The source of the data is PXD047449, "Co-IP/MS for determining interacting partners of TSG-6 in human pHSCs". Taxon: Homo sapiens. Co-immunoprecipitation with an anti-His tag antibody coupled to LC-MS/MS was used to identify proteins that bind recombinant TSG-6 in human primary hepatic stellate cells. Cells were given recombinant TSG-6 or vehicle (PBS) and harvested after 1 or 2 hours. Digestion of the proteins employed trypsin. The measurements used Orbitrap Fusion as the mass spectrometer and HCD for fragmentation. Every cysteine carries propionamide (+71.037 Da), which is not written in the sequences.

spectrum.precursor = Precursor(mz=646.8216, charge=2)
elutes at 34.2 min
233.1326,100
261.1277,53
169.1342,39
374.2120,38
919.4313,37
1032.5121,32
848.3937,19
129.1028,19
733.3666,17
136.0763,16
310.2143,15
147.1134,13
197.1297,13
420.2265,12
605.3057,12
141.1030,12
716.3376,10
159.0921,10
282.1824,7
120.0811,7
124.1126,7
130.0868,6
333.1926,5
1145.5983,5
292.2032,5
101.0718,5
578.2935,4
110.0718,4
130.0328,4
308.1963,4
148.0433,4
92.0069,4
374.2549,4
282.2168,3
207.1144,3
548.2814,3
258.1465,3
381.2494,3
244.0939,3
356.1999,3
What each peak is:
147.1134,y(1) +K
333.1926,y(2) +W
420.2265,y(3) +S
548.2814,y(4) +Q
605.3057,y(5) +G
733.3666,y(6) +Q
848.3937,y(7) +D
919.4313,y(8) +A
1032.5121,y(9) +L
1145.5983,y(10) +L
261.1277,b(2) +M[Oxidation]L
374.2120,b(3) +L
129.1028,y(1)-H2O
130.0868,y(1)-NH3
716.3376,y(6)-NH3
197.1297,b(2)-CH4SO
310.2143,b(3)-CH4SO
356.1999,b(3)-H2O
381.2494,b(4)-CH4SO
233.1326,a(2)
244.0939,int. DQ
101.0718,Q immonium
159.0921,W immonium
Top hit: M[Oxidation]LLADQGQSWK
Estimated probability: 0.99
Mods: oxidation on M1 | Calculated mass: 1291.6231 Da | Backbone bonds with an ion: 10 of 10